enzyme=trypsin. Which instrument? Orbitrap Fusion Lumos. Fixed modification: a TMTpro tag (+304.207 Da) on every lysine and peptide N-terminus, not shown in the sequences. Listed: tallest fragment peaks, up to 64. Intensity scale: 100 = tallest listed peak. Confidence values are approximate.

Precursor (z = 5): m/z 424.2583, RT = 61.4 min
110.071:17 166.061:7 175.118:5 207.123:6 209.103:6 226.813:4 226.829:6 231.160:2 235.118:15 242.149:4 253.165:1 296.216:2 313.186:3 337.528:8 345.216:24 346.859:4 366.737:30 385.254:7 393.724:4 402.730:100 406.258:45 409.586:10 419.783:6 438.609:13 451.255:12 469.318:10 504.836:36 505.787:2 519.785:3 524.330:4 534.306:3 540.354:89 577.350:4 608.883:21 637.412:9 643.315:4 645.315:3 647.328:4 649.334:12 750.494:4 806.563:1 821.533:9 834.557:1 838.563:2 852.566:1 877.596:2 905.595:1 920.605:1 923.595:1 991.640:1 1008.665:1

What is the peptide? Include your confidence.
RIDDPHAAVAILRPLR
How sure: almost certain, 99%

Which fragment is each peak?
110.071 immonium H, 175.118 y1, 207.123 internal-PH-CO, 209.103 internal-HA, 231.160 b1(2+), 235.118 internal-PH, 242.149 internal-AAV, 313.186 internal-AAVA, 345.216 b3(2+), 346.859 b6(3+), 385.254 y3, 393.724 b4-H2O(2+), 402.730 b4(2+), 406.258 y11(3+), 419.783 y7(2+), 438.609 y12(3+), 451.255 b5(2+), 469.318 y8(2+), 504.836 y9(2+), 519.785 b6(2+), 524.330 y4-NH3, 540.354 y10(2+), 608.883 y11(2+), 637.412 y5-NH3, 750.494 y6-NH3, 821.533 y7-NH3, 838.563 y7, 920.605 y8-NH3, 991.640 y9-NH3, 1008.665 y9

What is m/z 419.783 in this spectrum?
What appears at m/z 419.783 is y7(2+), namely the last 7 residues (AILRPLR), charge 2+.

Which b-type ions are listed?
b1, b3, b4, b5 and b6.

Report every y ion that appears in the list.
y1, y3, y7, y8, y9, y10, y11 and y12.

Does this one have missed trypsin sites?
1 (after R1).